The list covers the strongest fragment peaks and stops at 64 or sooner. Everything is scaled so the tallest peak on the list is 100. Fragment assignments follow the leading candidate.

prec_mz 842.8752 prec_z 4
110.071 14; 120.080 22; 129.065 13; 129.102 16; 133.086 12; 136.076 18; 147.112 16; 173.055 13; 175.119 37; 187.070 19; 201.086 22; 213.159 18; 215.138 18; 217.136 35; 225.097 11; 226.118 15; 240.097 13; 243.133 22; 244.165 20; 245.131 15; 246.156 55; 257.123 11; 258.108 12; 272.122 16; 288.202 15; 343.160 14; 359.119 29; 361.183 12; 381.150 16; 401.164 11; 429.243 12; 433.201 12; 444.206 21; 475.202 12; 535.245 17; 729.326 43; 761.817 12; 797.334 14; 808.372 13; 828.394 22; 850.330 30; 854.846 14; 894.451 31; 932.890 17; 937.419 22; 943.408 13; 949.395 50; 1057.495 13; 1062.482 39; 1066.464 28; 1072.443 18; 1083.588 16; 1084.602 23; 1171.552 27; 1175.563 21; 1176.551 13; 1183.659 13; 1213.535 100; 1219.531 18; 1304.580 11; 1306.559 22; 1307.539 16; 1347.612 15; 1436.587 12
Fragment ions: y1 +R 175.119 | y2 +A 246.156 | y3 +D 361.183 | y5 +SS 535.245 | y7 +GH 729.326 | y8 +V 828.394 | y9 +D 943.408 | y11 +FE 1219.531 | y12 +S 1306.559 | y14^2+ +SE 761.817 | y15^2+ +A 797.334 | y16^2+ +D 854.846 | y18^2+ +GV 932.890 | b3 +NEH 381.150 | b8 850.330 | b9 +V 949.395 | b9^2+ 475.202 | b10 +L 1062.482 | b11 +L 1175.563 | b23^2+ 1213.535 | b21-H2O^2+ 1066.464 | internal-AG 129.065 | internal-GE 187.070 | internal-Q[Deamidated]A 201.086 | internal-VL 213.159 | internal-LE-CO 215.138 | internal-HS 225.097 | internal-LE 243.133 | internal-Q[Deamidated]AG 258.108 | internal-GVD 272.122 | internal-AGVD 343.160 | internal-EDVG 401.164 | H immonium 110.071 | F immonium 120.080
Sequence: NEHPGGEEVLLEQ[Deamidated]AGVDASESFEDVGHSSDAR (90%); NEHPGGEEVLLEQAGVDASESFEDVGHSSDAR at M+1 (5%)
Deamidation and a 13C precursor both add about 1 Da.
Matched intensity: 61%; Bond coverage: 18 of 31; Organism: Homo sapiens; Residues the ladder does not order: N1-H3, P4-E8, E12-A14, G15-V16, S19-E20, F22-E23, G26-H27

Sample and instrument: The sample under study is from Homo sapiens. Sample conditions: clinical group: histologically normal; time: adult; material: B cells; extract: basic reversed-phase peptide fractionation; method: basic reversed-phase fractionation, LTQ Orbitrap Elite; fraction: 18. Method used for fragmentation: HCD.